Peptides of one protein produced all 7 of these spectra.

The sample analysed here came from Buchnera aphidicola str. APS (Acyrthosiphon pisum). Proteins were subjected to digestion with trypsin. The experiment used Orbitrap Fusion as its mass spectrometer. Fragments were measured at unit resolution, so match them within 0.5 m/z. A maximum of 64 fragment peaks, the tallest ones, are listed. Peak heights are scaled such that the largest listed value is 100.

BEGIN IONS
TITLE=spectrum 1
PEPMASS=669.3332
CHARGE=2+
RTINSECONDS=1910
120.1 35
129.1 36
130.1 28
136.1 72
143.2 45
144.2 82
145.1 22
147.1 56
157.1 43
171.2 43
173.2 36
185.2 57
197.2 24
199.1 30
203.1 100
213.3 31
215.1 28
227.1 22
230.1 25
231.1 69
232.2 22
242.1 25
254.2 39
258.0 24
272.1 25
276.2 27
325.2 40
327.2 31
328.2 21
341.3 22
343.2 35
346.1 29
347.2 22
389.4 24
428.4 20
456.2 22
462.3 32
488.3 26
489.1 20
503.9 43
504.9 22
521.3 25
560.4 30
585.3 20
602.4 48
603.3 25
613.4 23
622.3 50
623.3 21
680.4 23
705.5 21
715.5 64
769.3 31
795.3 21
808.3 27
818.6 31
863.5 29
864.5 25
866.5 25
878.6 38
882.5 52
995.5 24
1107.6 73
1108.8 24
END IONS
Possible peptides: {"TEDNYINVLEK": "99%"}
Peaks accounted for:
y1-H2O: 129.1
immonium Y: 136.1
y1: 147.1
a2: 203.1
b2: 231.1
y2: 276.2
b3: 346.1
y3: 389.4
y4: 488.3
y5-NH3: 585.3
y5: 602.4
y5 isotope: 603.3
b5: 623.3
y6: 715.5
y7: 878.6
y9: 1107.6
y9 isotope: 1108.8

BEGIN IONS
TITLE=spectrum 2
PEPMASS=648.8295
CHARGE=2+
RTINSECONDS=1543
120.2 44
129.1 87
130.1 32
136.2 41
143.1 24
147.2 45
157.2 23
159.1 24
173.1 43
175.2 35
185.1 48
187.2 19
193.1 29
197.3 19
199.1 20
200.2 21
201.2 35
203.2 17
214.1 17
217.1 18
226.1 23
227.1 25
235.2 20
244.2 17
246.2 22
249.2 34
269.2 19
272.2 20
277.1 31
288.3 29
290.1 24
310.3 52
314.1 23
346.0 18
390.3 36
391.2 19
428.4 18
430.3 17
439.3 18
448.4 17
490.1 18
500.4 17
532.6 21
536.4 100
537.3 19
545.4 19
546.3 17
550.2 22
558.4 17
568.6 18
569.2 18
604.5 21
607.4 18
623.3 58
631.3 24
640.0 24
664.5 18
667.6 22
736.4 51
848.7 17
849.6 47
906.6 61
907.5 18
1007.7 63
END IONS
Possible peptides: {"AAM[Oxidation]TGLLSPEYK": "99%"}
Peaks accounted for:
y1-H2O: 129.1
immonium Y: 136.2
b2: 143.1
y1: 147.2
b3-H2O: 272.2
b3: 290.1
y2: 310.3
b4: 391.2
b5-H2O: 430.3
y3: 439.3
y4: 536.4
y4 isotope: 537.3
y5: 623.3
precursor-H2O 2+: 640.0
y6: 736.4
y7: 849.6
y8: 906.6
y8 isotope: 907.5
y9: 1007.7

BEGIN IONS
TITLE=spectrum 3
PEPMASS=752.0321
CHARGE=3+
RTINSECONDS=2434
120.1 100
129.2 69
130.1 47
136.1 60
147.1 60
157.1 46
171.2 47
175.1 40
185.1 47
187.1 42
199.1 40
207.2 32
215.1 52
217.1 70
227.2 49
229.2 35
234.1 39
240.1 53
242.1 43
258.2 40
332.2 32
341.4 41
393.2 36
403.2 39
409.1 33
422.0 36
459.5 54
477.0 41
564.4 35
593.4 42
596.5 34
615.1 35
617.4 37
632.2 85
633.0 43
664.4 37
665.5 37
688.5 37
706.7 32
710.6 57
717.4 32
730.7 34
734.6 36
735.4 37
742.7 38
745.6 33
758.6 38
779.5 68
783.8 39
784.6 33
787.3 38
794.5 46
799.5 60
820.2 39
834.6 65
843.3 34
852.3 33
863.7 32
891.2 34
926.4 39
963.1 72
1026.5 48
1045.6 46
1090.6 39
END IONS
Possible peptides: {"TDLGSITFLDTPGHSAFTAM[Oxidation]R": "99%"}
Peaks accounted for:
immonium F: 120.1
y1: 175.1
b2: 217.1
y3: 393.2
y11 2+: 596.5
b7: 688.5
y13 2+: 710.6
y14 2+: 783.8
y7: 799.5
y15 2+: 834.6
y16 2+: 891.2
y18 2+: 963.1
y10: 1090.6

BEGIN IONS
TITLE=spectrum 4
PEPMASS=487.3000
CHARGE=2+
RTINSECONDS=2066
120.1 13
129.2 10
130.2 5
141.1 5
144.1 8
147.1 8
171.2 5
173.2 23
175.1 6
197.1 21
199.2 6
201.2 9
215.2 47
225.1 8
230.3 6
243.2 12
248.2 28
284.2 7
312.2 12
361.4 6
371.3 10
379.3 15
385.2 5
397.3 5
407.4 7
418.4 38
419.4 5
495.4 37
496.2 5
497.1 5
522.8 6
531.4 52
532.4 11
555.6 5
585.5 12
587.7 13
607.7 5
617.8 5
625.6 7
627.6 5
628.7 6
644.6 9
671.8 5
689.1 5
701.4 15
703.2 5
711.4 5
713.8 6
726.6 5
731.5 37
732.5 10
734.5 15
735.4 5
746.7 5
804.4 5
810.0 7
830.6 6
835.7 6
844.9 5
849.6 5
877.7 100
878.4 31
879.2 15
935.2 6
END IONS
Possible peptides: {"ELSIIGITK": "99%"}
Peaks accounted for:
y1-H2O: 129.2
y1: 147.1
a2: 215.2
b2-H2O: 225.1
y2-H2O: 230.3
b2: 243.2
y2: 248.2
b3-H2O: 312.2
y3: 361.4
y4: 418.4
y4 isotope: 419.4
y5: 531.4
y5 isotope: 532.4
y6: 644.6
b7: 726.6
y7: 731.5
y7 isotope: 732.5

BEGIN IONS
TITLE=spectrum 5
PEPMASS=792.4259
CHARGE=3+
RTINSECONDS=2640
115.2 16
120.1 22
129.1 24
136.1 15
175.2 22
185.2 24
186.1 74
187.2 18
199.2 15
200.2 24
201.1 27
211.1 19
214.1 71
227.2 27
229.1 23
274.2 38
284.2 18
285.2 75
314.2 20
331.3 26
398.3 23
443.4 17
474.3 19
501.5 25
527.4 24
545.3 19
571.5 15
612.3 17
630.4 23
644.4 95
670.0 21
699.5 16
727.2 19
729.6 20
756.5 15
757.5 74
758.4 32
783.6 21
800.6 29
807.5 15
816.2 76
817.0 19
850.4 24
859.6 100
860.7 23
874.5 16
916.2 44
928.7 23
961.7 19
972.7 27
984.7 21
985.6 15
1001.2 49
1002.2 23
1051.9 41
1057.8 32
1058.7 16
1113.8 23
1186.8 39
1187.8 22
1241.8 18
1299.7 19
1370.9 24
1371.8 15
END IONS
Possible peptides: {"AAMTGLLSPEYKENIIGLAEVR": "99%"}
Peaks accounted for:
a2: 115.2
immonium Y: 136.1
y1: 175.2
y2 or b3: 274.2
y4: 474.3
b6: 545.3
a7: 630.4
y6: 644.4
y7: 757.5
y7 isotope: 758.4
y14 2+: 816.2
y15 2+: 859.6
y16 2+: 916.2
y17 2+: 972.7
y9: 984.7
y9 isotope: 985.6
y18 2+: 1001.2
y19 2+ or b20 2+: 1051.9
y10: 1113.8
y11: 1241.8

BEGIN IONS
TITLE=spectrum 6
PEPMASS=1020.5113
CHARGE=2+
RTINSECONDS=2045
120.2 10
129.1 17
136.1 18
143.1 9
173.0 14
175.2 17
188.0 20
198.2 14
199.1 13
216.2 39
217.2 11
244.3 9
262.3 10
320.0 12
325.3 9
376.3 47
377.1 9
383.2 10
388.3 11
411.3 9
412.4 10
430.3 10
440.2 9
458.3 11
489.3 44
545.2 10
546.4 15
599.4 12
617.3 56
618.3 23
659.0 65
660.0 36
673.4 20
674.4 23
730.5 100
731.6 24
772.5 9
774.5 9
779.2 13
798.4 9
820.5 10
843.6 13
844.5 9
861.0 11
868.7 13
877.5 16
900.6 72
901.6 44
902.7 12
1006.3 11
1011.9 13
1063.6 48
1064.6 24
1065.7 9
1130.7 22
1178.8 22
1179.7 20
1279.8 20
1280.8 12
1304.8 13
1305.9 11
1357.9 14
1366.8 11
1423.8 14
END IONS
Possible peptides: {"TAFYEAGGITQNIGAYHVK": "99%"}
Peaks accounted for:
immonium F: 120.2
y1-H2O: 129.1
immonium Y: 136.1
b2: 173.0
b3: 320.0
y3: 383.2
y4: 546.4
y5-H2O: 599.4
y5: 617.3
y5 isotope: 618.3
y6: 674.4
y16 2+: 861.0
y10: 1130.7
y13: 1357.9
b13: 1366.8
b14: 1423.8

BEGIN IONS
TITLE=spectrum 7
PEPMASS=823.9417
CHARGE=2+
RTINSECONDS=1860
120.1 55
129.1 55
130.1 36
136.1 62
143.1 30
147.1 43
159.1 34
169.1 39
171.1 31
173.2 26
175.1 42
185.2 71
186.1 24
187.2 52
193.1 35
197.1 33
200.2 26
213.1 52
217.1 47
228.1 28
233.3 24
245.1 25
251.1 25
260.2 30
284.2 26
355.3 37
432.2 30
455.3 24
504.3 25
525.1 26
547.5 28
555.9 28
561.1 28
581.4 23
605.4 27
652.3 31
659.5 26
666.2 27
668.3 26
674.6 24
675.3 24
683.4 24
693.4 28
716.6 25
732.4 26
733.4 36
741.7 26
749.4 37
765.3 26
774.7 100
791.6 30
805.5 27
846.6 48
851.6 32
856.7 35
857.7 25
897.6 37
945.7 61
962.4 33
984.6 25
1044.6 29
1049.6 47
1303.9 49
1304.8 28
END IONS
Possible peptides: {"VPFSGDVVTVVRDEK": "98%"}
Peaks accounted for:
immonium F: 120.1
y1-H2O: 129.1
y1: 147.1
a2: 169.1
b2: 197.1
y4: 547.5
y12 2+: 652.3
y14 2+: 774.7
y7: 846.6
y8: 945.7
y9: 1044.6
y12: 1303.9
y12 isotope: 1304.8

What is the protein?
Translation initiation factor IF-2 (infB, P57458).

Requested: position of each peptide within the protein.
ELSIIGITK (23-31), TEDNYINVLEK (32-42), TAFYEAGGITQNIGAYHVK (391-409), TDLGSITFLDTPGHSAFTAMR (410-430), VPFSGDVVTVVRDEK (609-623), AAMTGLLSPEYK (755-766), AAMTGLLSPEYKENIIGLAEVR (755-776).

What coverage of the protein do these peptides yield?
The protein has 864 residues and they cover 97 of them (11%).